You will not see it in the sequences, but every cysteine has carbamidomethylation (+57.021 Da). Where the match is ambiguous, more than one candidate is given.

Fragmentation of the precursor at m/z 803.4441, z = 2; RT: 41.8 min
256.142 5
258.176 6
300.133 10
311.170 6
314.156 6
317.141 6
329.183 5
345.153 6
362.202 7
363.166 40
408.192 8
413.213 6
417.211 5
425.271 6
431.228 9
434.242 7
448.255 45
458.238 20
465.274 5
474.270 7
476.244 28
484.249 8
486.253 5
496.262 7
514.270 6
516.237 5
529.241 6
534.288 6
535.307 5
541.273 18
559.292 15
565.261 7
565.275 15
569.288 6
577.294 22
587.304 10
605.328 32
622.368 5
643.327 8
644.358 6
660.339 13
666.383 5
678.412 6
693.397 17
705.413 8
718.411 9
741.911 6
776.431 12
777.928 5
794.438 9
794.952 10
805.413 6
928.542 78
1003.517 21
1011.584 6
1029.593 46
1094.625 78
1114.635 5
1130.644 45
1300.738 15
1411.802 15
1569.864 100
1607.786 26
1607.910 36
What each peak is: 362.20 -> y4, 534.29 -> y6, 605.33 -> y7, 718.41 -> y8, 928.54 -> y10, 1029.59 -> y11, 1130.64 -> y12, 622.37 -> y13^2, 1300.74 -> y14, 363.17 -> b4, 476.24 -> b5, 577.29 -> b6, 587.30 -> y7-18, 1011.58 -> y11-18, 345.15 -> b4-18, 458.24 -> b5-18, 559.29 -> b6-18, 660.34 -> b7-18, 448.26 -> a5, 794.44 -> parent-18^2
Best candidate: SAFGLTTPLLATASGAK
Est. probability: 0.99
Formula: C72H120N18O23 | Intensity explained: 45% | Cleavages seen: 9 of 16 | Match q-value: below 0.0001 | Source protein: Tyrosine--tRNA ligase (tyrS, B8GWL9) | Protein positions: 223-239

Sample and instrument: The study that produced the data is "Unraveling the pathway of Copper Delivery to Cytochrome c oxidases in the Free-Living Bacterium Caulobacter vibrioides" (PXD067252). The sample under study is from Caulobacter vibrioides NA1000. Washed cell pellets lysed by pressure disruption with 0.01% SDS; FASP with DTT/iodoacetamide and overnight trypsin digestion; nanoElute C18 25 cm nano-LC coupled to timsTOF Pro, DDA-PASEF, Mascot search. Experimental condition: strain: NA1000; material: whole cells. Protein cleavage by trypsin. The instrument used was timsTOF Pro.